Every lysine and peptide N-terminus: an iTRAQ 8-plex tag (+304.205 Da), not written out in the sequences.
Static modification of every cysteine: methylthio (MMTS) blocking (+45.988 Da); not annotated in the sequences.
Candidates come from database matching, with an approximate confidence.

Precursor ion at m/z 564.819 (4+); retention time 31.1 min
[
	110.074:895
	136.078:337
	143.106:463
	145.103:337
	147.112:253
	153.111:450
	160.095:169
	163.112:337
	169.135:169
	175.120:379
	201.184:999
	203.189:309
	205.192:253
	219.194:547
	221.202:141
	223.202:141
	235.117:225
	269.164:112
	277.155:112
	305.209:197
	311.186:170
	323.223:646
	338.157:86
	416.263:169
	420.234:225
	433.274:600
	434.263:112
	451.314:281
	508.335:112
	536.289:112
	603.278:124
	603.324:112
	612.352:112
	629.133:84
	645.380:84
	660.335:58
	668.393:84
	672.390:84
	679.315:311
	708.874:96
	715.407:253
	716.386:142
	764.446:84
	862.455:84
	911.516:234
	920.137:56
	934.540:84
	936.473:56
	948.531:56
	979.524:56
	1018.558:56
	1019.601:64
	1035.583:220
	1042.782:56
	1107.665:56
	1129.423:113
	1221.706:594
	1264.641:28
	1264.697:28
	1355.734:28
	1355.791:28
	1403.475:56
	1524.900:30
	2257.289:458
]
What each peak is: {"y1 +R": 175.120, "y3 +QL": 416.263, "y6 +GLE": 715.407, "y8 +PV": 911.516, "y11 +PGR": 1221.706, "b1 +Q": 433.274, "b6": 1035.583, "y13-NH3^2": 708.874, "PGR internal": 311.186, "Imm-H": 110.074}
Candidates:
1) QPHRPDPGRPVGLEQLR (very likely, 90%)
Theoretical neutral mass: 2255.2554 Da
Cleavages seen: 6 of 16
Protein: Acireductone dioxygenase (ADI1, Q9BV57)
Protein positions: 16-32
Taxon: Homo sapiens

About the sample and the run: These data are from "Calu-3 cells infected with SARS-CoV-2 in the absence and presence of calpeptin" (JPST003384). organism=Homo sapiens. Digestion enzyme: trypsin. Instrument = TripleTOF 5600.